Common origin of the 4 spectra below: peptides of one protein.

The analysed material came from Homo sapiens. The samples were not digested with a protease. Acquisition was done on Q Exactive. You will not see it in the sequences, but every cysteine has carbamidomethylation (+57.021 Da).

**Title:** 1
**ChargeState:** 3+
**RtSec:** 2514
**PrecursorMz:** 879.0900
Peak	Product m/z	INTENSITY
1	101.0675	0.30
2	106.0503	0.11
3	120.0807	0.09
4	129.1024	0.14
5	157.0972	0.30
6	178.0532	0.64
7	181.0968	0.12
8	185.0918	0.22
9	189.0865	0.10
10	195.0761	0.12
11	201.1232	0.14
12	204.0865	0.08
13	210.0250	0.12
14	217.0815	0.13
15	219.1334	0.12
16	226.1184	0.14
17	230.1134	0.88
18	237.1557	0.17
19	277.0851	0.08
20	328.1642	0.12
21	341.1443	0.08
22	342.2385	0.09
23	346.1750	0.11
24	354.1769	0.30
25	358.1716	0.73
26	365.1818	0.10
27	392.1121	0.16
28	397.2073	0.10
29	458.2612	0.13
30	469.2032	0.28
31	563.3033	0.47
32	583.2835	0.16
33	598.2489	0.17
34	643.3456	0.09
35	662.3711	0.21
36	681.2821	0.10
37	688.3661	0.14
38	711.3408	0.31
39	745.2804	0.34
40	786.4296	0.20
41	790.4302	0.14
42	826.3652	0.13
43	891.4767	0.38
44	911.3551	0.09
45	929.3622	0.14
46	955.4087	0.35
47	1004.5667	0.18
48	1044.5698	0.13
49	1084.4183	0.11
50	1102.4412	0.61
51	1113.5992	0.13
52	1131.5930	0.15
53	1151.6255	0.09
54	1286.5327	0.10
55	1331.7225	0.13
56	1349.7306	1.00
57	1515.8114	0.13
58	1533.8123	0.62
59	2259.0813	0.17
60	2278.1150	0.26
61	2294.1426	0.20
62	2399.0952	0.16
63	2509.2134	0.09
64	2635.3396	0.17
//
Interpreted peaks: 106.0503 = y1; 219.1334 = y2; 563.3033 = y5; 662.3711 = y6; 790.4302 = y7; 891.4767 = y8; 1004.5667 = y9; 1151.6255 = y10; 1349.7306 = y12; 1533.8123 = y14; 230.1134 = b2; 358.1716 = b3; 583.2835 = b5; 711.3408 = b6; 826.3652 = b7; 955.4087 = b8; 1102.4412 = b9; 1286.5327 = b11; 201.1232 = y2-H2O; 1331.7225 = y12-H2O; 1515.8114 = y14-H2O; 341.1443 = b3-NH3; 2399.0952 = b21-H2O; 157.0972 = int. PS-CO; 185.0918 = int. PS; 189.0865 = int. ES-CO; 217.0815 = int. ES; 226.1184 = int. QP; 277.0851 = int. EM[Oxidation]; 328.1642 = int. PTF-H2O; 346.1750 = int. PTF; 354.1769 = int. QQP; 392.1121 = int. DEM[Oxidation]; 458.2612 = int. KESL; 469.2032 = int. PQQD; 598.2489 = int. PQQDE; 643.3456 = int. PSPTFL; 688.3661 = int. PTFLTQ; 745.2804 = int. PQQDEM[Oxidation]; 120.0807 = F immonium
Assignment: TQQPQQDEM[Oxidation]PSPTFLTQVKESLS
Probability: 99%
Not ruled out: -

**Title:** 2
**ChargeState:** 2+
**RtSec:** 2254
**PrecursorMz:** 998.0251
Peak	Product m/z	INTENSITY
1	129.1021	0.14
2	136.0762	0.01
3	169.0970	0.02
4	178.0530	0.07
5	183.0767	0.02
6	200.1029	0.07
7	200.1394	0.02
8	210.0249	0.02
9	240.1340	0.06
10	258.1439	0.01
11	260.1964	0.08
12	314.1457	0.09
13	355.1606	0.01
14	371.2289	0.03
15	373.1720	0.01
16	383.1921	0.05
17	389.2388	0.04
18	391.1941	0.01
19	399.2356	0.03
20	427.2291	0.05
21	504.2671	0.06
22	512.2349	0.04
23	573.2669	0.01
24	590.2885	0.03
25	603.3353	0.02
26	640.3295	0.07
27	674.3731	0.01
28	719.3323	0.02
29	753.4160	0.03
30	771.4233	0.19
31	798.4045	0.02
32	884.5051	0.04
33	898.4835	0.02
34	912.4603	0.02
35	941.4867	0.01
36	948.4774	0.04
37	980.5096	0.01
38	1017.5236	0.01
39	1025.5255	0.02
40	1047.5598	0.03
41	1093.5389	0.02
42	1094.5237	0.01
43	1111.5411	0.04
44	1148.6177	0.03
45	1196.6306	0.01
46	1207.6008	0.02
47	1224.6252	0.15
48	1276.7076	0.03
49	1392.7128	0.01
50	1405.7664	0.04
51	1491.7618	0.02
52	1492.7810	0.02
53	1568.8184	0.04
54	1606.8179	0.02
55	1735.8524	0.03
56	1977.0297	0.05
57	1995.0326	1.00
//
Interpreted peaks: 260.1964 = y2; 389.2388 = y3; 504.2671 = y4; 603.3353 = y5; 674.3731 = y6; 771.4233 = y7; 884.5051 = y8; 1148.6177 = y10; 1276.7076 = y11; 1405.7664 = y12; 1568.8184 = y13; 898.4835 = y15^2; 200.1029 = b2; 314.1457 = b3; 427.2291 = b4; 590.2885 = b5; 719.3323 = b6; 948.4774 = b8; 1111.5411 = b9; 1224.6252 = b10; 1392.7128 = b12; 1606.8179 = b14; 1735.8524 = b15; 371.2289 = y3-H2O; 753.4160 = y7-H2O; 183.0767 = b2-NH3; 573.2669 = b5-NH3; 1093.5389 = b9-H2O; 1094.5237 = b9-NH3; 1207.6008 = b10-NH3; 399.2356 = a4; 1196.6306 = a10; 1995.0326 = precursor; 169.0970 = int. PA; 240.1340 = int. EK-H2O; 258.1439 = int. EK; 355.1606 = int. DEK-H2O; 373.1720 = int. DEK; 383.1921 = int. PAVD; 391.1941 = int. NLY; 512.2349 = int. PAVDE; 640.3295 = int. PAVDEK; 136.0762 = Y immonium
Assignment: AQNLYEKTYLPAVDEKL
Probability: 99%
Not ruled out: -

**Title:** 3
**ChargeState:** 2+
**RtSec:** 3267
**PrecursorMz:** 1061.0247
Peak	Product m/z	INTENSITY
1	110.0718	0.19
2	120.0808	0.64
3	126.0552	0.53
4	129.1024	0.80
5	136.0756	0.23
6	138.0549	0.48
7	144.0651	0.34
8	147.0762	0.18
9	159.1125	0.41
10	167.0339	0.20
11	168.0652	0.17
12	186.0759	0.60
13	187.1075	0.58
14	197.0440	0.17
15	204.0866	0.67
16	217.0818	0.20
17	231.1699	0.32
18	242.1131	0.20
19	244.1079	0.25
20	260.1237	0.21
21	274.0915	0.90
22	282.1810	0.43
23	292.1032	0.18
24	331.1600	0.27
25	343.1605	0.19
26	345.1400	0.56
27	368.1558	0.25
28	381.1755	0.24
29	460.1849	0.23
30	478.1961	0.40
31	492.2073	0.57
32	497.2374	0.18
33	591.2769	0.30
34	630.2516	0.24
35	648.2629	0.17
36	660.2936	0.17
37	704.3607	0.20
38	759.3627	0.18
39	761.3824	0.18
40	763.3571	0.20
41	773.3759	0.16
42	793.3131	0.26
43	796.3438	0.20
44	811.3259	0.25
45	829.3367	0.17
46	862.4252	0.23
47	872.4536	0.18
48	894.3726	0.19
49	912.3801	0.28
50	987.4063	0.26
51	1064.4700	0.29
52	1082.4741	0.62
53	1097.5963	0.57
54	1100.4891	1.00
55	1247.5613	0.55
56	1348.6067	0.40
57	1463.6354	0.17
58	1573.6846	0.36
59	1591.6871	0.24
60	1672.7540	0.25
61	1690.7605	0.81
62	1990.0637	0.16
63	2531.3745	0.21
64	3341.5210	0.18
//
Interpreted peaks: 231.1699 = y2; 260.1237 = b3; 331.1600 = b4; 478.1961 = b5; 829.3367 = b8; 987.4063 = b10; 1100.4891 = b11; 1247.5613 = b12; 1348.6067 = b13; 1463.6354 = b14; 1591.6871 = b15; 1690.7605 = b16; 242.1131 = b3-H2O; 460.1849 = b5-H2O; 648.2629 = b7-H2O; 811.3259 = b8-H2O; 912.3801 = b9-H2O; 1082.4741 = b11-H2O; 1573.6846 = b15-H2O; 1672.7540 = b16-H2O; 343.1605 = int. DQV; 345.1400 = int. TDQ; 492.2073 = int. FTDQ; 120.0808 = F immonium; 136.0756 = Y immonium
Assignment: STAAM[Oxidation]STYTGIFTDQVLSVL
Probability: 99%
Not ruled out: -

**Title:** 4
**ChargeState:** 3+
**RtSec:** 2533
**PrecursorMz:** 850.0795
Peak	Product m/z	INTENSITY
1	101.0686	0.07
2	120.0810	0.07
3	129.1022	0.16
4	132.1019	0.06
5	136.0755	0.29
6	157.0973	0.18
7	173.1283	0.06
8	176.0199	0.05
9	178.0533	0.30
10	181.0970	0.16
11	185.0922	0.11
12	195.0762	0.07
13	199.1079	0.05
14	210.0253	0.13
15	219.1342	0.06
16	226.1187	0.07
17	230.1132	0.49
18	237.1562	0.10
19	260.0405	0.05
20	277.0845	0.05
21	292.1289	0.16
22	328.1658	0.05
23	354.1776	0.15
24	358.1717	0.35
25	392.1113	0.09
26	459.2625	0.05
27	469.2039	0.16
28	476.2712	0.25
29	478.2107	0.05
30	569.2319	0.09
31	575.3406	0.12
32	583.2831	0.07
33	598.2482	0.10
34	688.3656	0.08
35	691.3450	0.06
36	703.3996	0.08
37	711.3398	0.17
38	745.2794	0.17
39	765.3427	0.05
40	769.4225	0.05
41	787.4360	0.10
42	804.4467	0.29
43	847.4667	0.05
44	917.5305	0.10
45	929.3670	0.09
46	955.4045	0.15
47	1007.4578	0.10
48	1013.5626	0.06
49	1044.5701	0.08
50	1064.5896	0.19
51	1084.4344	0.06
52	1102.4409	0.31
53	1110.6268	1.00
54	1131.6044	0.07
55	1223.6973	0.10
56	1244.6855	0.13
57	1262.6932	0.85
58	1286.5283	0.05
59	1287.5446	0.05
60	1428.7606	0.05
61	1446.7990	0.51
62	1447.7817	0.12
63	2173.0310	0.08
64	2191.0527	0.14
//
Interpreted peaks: 132.1019 = y1; 219.1342 = y2; 476.2712 = y4; 575.3406 = y5; 703.3996 = y6; 804.4467 = y7; 917.5305 = y8; 459.2625 = y8^2; 1064.5896 = y9; 1262.6932 = y11; 1446.7990 = y13; 2191.0527 = y19; 230.1132 = b2; 358.1717 = b3; 583.2831 = b5; 711.3398 = b6; 955.4045 = b8; 1102.4409 = b9; 1286.5283 = b11; 1244.6855 = y11-H2O; 1428.7606 = y13-H2O; 2173.0310 = y19-H2O; 1084.4344 = b9-H2O; 157.0973 = int. PS-CO; 181.0970 = int. PT-H2O; 185.0922 = int. PS; 199.1079 = int. PT; 226.1187 = int. QP; 277.0845 = int. EM[Oxidation]; 354.1776 = int. QQP; 392.1113 = int. DEM[Oxidation]; 469.2039 = int. PQQD; 598.2482 = int. PQQDE; 688.3656 = int. PTFLTQ; 745.2794 = int. PQQDEM[Oxidation]; 120.0810 = F immonium
Assignment: TQQPQQDEM[Oxidation]PSPTFLTQVKESL
Probability: 99%
Not ruled out: -

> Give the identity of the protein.
Apolipoprotein C-II (APOC2, P02655).

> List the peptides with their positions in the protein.
TQQPQQDEMPSPTFLTQVKESL (23-44), TQQPQQDEMPSPTFLTQVKESLS (23-45), AQNLYEKTYLPAVDEKL (55-71), STAAMSTYTGIFTDQVLSVL (78-97).

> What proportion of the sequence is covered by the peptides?
60 of 101 residues, which is 59%.